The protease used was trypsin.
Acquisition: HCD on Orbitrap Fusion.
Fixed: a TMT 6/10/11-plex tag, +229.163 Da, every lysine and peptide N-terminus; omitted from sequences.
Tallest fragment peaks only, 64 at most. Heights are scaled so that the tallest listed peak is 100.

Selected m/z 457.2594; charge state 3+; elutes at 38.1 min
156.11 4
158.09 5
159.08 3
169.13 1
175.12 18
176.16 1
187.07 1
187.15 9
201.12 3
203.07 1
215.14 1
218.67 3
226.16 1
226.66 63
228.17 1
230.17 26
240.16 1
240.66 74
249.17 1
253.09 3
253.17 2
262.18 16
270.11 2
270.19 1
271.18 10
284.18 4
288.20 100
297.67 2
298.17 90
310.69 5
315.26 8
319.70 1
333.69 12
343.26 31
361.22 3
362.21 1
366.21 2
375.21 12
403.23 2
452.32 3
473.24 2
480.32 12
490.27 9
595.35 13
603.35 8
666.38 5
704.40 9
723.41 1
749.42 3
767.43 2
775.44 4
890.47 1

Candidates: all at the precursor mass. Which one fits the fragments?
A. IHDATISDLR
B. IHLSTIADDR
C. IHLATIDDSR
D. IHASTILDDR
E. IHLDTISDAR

A, peptide IHDATISDLR. The counts of b and y ions that match are 16 for A, 5 for B, 5 for C, 6 for D and 5 for E.

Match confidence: high, 99%
Fragment ions:
mz,ion
175.12,y1
288.20,y2
403.23,y3
490.27,y4
603.35,y5
704.40,y6
775.44,y7
890.47,y8
343.26,b1
480.32,b2
240.66,b2(2+)
595.35,b3
298.17,b3(2+)
666.38,b4
333.69,b4(2+)
767.43,b5
158.09,y1-17
270.19,y2-18
271.18,y2-17
473.24,y4-17
749.42,b5-18
375.21,b5-18(2+)
315.26,a1
452.32,a2
159.08,int. DA-28
187.07,int. DA
187.15,int. TI-28
201.12,int. IS
203.07,int. SD
215.14,int. TI
253.09,int. HD
230.17,intact tag